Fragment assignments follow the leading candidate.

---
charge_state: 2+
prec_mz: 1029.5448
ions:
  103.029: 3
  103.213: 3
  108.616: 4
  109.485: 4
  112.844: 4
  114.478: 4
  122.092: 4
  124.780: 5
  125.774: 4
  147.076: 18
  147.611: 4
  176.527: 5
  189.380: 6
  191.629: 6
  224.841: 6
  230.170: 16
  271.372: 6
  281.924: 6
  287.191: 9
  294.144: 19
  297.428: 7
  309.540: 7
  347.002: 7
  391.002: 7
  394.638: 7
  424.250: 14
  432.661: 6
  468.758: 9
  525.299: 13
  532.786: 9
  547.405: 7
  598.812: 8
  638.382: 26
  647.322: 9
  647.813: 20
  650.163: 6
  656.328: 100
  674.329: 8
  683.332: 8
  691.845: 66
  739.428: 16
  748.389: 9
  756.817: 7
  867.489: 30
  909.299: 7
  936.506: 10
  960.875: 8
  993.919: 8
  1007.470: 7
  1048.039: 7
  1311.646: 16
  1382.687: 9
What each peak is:
147.076 y1
294.144 y2
287.191 b1
424.250 b2
525.299 b3
638.382 b4
739.428 b5
867.489 b6
598.812 b9^2
1311.646 b10
656.328 b10^2
1382.687 b11
691.845 b11^2
748.389 b12^2
936.506 b7-18
532.786 b8-18^2
647.322 b10-18^2
647.813 b10-17^2
683.332 b11-17^2
230.170 cleaved tag
Best candidate: (+229.16)-GHTLTQSQNDALVAVFQ
How sure: 99%
Molecular formula: C87[13C]4H145N24[15N]O29
Monoisotopic mass: 2057.0745 Da
Bonds covered: 12 of 16
Observed mass: 2057.075 Da
Residues the ladder does not order: S7-N9, V13-V15

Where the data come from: Enzyme used for proteolysis: trypsin. Mass spectrometer used: Orbitrap Fusion Lumos.